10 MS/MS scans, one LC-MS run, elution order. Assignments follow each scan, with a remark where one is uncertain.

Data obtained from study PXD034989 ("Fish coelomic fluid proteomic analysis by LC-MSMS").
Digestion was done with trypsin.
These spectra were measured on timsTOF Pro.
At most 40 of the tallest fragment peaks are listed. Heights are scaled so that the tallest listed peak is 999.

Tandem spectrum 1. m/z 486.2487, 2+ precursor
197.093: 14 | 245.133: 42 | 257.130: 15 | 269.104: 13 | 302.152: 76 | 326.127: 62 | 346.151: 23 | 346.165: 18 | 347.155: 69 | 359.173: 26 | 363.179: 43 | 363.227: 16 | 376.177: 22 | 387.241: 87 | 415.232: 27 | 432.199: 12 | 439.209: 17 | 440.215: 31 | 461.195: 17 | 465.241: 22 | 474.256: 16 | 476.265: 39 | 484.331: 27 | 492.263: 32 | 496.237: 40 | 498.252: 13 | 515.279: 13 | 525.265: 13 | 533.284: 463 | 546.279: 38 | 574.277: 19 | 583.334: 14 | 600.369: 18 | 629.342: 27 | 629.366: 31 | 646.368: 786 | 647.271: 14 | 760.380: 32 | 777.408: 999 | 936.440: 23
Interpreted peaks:
y(7)	777.408
y(6)	646.368
y(5)	533.284
int. MLG	302.152
b(3)	326.127
y(3)	363.179
int. ML	245.133
b(5)	496.237
y(4)	476.265
y(7)-NH3	760.380
y(6)-NH3	629.342
int. GIMG	359.173
y(3)-NH3	346.151
b(4)	439.209
int. HM	269.104
Candidate sequences:
  GHMLGIMGR (firm)
Calculated mass: 970.4841 Da
Residues the ladder does not order: G1-H2, M7-R9

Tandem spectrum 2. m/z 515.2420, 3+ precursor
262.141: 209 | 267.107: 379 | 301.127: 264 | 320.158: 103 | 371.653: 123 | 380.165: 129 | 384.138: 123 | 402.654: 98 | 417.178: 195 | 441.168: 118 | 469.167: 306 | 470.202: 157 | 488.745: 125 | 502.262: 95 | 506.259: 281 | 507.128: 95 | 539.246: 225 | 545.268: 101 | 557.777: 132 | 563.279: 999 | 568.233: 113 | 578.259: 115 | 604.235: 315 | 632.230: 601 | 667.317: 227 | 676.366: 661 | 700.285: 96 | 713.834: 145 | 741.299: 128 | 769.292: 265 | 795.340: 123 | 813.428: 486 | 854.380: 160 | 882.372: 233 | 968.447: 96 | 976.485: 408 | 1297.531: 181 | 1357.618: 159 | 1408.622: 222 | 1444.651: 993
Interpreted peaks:
y(5)	563.279
y(12)	1444.651
y(6)	676.366
y(7)	813.428
y(8)	976.485
int. EH	267.107
int. SDEH	469.167
y(4)	506.259
int. HY	301.127
y(2)	262.141
int. GPFD	417.178
y(11)	1357.618
y(12)-H2O²⁺	713.834
y(8)²⁺	488.745
b(5)	568.233
y(5)-H2O	545.268
Candidate sequences:
  VSDEHYHLGPFDK (firm)
Calculated mass: 1542.7103 Da
Residues the ladder does not order: D3-H5, P10-F11, D12-K13

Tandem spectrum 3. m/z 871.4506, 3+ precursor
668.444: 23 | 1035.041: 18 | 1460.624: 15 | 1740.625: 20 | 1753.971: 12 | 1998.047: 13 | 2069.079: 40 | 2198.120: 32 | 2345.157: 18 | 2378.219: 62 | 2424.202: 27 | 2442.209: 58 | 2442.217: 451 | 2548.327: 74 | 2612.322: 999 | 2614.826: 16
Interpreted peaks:
p	2612.322
y(22)	2442.217
y(22)-CH4SO	2378.219
y(19)	2069.079
y(20)	2198.120
y(22)-H2O	2424.202
y(6)	668.444
y(19)²⁺	1035.041
y(21)	2345.157
y(18)	1998.047
y(16)	1753.971
Candidate sequences:
  GLPM[+15.9949]EADEDKSVVQDKDAPLAVLR (good)
Calculated mass: 2611.3163 Da
Residues the ladder does not order: G1-L2, D7-E8, D9-A18, P19-R24

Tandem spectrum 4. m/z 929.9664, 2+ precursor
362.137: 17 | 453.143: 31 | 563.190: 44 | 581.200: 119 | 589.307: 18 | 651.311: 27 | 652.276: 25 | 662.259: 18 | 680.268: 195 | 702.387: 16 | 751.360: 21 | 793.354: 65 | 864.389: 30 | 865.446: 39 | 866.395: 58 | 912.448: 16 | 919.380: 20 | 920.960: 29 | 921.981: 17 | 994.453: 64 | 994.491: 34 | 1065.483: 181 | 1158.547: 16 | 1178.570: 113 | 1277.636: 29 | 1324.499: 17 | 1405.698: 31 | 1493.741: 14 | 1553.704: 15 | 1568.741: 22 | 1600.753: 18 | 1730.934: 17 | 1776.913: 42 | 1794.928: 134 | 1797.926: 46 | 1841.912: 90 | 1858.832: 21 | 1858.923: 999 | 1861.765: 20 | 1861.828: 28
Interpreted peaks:
p	1858.923
b(7)	865.446
b(8)	994.491
b(12)-H2O	1405.698
p-H2O²⁺	920.960
b(11)-H2O	1277.636
y(6)	651.311
b(5)	589.307
b(6)	702.387
Candidate sequences:
  EKLM[+15.9949]ALYETISQAM[+15.9949]KA (good)
Calculated mass: 1857.9216 Da
Residues the ladder does not order: E1-A5, T9-I10, S11-A16

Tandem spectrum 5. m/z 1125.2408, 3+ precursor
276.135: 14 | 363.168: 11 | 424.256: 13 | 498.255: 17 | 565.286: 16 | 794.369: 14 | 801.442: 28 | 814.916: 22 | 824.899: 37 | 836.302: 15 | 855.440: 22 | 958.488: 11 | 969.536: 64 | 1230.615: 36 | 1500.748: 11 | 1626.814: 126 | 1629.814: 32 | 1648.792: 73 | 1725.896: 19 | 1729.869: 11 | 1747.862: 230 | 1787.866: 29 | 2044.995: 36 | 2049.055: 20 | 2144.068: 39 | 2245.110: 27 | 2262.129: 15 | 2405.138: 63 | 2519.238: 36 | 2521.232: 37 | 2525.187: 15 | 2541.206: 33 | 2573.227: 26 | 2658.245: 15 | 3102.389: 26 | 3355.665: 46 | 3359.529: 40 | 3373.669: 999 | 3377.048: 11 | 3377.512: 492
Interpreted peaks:
p	3373.669
b(16)	1747.862
y(16)	1626.814
b(15)	1648.792
y(10)	969.536
b(22)	2405.138
b(20)	2144.068
b(15)²⁺	824.899
y(25)	2519.238
y(12)	1230.615
b(19)	2044.995
y(8)	801.442
b(21)	2245.110
b(24)	2573.227
b(7)	855.440
y(17)	1725.896
int. PAEVT	498.255
y(11)²⁺	565.286
int. PQVV	424.256
b(18)²⁺	958.488
b(16)-H2O	1729.869
Candidate sequences:
  EKIPQC[+57.0215]VPEGGEPQVVPAEVTC[+57.0215]PAPSVANSVK (good)
Calculated mass: 3372.6694 Da
Residues the ladder does not order: E1-V7, P8-V15, P17-A18, P23-A24, P25-K32

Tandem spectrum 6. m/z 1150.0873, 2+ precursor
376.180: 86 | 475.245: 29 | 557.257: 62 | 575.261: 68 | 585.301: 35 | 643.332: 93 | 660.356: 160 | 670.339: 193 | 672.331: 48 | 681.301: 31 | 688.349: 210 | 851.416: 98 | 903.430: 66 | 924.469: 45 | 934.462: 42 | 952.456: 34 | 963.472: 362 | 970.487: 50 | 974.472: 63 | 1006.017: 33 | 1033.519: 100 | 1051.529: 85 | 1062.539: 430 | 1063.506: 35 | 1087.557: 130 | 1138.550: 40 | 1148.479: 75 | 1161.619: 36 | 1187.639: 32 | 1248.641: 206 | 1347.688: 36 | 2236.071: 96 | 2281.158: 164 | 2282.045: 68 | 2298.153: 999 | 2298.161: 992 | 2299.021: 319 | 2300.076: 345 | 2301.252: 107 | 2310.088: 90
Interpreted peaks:
y(10)	1062.539
y(9)	963.472
b(7)	688.349
y(12)	1248.641
b(7)-H2O	670.339
a(7)	660.356
b(10)-H2O	1033.519
b(8)	851.416
y(4)	376.180
b(10)	1051.529
b(6)	575.261
b(6)-H2O	557.257
b(9)-H2O	934.462
b(11)	1138.550
y(13)	1347.688
y(11)	1161.619
b(9)	952.456
y(19)-NH3²⁺	1006.017
y(5)	475.245
Candidate sequences:
  GLTSDTIYTVSVVPVYEVGDGK (good)
Calculated mass: 2298.1631 Da
Residues the ladder does not order: G1-T6, P14-E17, G19-K22

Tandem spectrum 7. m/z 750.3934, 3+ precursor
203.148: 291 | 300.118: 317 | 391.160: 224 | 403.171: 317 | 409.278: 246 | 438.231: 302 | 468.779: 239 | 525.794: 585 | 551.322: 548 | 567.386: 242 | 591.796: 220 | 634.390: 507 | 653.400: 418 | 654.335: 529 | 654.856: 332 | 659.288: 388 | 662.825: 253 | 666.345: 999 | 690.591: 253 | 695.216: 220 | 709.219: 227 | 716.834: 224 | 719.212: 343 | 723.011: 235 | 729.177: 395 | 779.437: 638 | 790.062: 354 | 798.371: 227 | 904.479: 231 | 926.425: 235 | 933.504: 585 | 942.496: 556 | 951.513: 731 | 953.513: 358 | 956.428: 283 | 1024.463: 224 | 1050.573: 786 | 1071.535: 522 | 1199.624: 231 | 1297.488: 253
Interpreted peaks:
y(5)	666.345
b(11)	1050.573
b(10)	951.513
y(6)	779.437
b(10)-H2O	933.504
y(7)	942.496
y(4)	551.322
y(8)	1071.535
b(7)-H2O	634.390
int. PSD	300.118
y(3)	438.231
int. PVVL	409.278
y(9)-NH3²⁺	591.796
Candidate sequences:
  VPVVLGSPSDVQEYLDIYQK (good)
Calculated mass: 2248.1627 Da
Residues the ladder does not order: V1-D10, Y18-K20

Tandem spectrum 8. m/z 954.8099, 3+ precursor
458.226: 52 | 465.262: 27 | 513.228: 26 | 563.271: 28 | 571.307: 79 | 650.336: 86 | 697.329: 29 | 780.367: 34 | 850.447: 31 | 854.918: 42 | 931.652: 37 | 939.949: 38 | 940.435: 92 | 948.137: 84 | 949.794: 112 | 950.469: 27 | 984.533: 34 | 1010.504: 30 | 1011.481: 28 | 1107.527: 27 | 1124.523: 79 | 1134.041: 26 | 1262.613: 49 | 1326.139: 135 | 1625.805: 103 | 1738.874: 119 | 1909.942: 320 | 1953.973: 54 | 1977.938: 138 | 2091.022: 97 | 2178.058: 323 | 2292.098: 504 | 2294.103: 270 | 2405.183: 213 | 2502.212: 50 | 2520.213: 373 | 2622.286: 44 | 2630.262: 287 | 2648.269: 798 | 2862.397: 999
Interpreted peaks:
p	2862.397
y(23)	2648.269
y(20)	2292.098
y(22)	2520.213
y(19)	2178.058
y(23)-H2O	2630.262
y(21)	2405.183
y(17)	1977.938
b(16)	1738.874
b(15)	1625.805
y(18)	2091.022
y(5)	650.336
b(5)	571.307
y(9)	1124.523
b(18)	1953.973
b(4)	458.226
y(22)-H2O	2502.212
y(16)²⁺	939.949
b(9)	984.533
Candidate sequences:
  TLQDINSLVDGPKDEINTC[+57.0215]VWAFAR (firm)
Calculated mass: 2861.4018 Da
Residues the ladder does not order: T1-L2, D10-E15, N17-T18, C19-V20, W21-R25

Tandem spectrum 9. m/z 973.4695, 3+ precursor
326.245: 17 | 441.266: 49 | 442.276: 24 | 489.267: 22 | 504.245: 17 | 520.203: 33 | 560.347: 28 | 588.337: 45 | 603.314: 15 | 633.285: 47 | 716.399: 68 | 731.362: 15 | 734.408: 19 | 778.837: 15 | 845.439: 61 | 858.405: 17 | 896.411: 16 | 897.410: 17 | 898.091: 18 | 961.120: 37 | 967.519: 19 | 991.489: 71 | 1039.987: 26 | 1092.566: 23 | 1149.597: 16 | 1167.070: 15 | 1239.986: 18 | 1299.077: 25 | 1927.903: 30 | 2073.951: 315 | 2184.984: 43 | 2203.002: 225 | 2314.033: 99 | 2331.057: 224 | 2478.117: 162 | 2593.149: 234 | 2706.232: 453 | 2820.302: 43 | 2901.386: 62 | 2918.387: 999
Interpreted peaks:
p	2918.387
y(23)	2706.232
y(18)	2073.951
y(22)	2593.149
y(19)	2203.002
y(20)	2331.057
y(21)	2478.117
y(20)-NH3	2314.033
y(8)	991.489
b(6)	716.399
b(7)	845.439
b(4)	441.266
b(5)	588.337
b(19)	2184.984
int. DFQE	520.203
b(17)	1927.903
a(5)	560.347
int. LLDF	489.267
y(6)	734.408
b(3)	326.245
int. LDFQ	504.245
Candidate sequences:
  VLLDFQEPFDVEGHSDVPC[+57.0215]PYDVLK (good)
Calculated mass: 2917.3844 Da
Residues the ladder does not order: V1-L2, P8-V17, P18-C19, P20-K25

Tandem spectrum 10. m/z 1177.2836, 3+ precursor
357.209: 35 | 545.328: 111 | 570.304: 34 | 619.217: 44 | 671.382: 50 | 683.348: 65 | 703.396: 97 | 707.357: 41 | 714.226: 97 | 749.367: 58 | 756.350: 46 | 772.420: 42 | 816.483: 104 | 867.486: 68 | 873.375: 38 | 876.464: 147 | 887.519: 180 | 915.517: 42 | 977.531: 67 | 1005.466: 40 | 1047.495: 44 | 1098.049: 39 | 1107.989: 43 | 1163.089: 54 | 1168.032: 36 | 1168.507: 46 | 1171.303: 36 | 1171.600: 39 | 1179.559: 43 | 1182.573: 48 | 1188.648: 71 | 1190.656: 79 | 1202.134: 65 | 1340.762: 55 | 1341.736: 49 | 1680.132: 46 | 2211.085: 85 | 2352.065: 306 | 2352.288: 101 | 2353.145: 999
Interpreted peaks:
y(9)	887.519
y(5)	545.328
y(8)	816.483
y(7)	703.396
b(21)-H2O	2211.085
y(12)	1188.648
b(9)-H2O	867.486
b(8)	772.420
p-NH3³⁺	1171.600
y(3)-H2O	357.209
Candidate sequences:
  VITGVSNTIQDVIEVDDDLTTLSDVALASGLLDK (tentative)